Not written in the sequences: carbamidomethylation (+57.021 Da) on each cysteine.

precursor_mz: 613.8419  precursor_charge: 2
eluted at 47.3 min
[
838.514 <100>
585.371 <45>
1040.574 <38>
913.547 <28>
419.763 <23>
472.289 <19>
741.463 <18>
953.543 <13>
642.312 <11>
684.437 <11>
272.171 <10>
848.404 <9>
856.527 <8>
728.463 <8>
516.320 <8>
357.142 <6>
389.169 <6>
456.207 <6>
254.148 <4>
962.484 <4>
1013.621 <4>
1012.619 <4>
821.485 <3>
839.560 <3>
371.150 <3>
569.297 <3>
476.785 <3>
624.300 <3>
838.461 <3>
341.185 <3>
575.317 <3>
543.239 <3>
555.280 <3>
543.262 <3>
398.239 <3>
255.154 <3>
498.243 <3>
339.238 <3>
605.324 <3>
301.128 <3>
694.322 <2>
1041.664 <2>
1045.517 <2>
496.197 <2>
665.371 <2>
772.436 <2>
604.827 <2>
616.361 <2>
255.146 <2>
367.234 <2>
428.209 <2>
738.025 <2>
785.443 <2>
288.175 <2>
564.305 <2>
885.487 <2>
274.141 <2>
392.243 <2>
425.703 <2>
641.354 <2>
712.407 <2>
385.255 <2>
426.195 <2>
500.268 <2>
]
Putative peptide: SVSDPGVISIPR (confidence 99%)
Mods: none | Molecular formula: C53H91N15O18 | Monoisotopic mass: 1225.6667 Da | Explained intensity: 68% | Bonds covered: 9 of 11
Ions assigned:
ion	m/z
PGV internal	254.148
y2-NH3+	255.146
y2+	272.171
b3+	274.141
SDPG internal	357.142
PGVI internal	367.234
b4-H2O+	371.150
y3+	385.255
b4+	389.169
y8++	419.763
y4+	472.289
b6+	543.239
y5+	585.371
p-H2O++	604.827
p-NH3++	605.324
b7-H2O+	624.300
b7+	642.312
y6+	684.437
y7+	741.463
y8-NH3+	821.485
y8+	838.514
y9+	953.543
y10+	1040.574

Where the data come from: Source organism: Adineta vaga. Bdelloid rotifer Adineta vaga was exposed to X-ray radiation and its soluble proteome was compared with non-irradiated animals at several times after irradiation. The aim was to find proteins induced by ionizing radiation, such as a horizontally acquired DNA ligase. Conditions of this sample: material: whole animal soluble protein extract. Proteolytic enzyme: trypsin. Analysis was carried out on timsTOF Pro.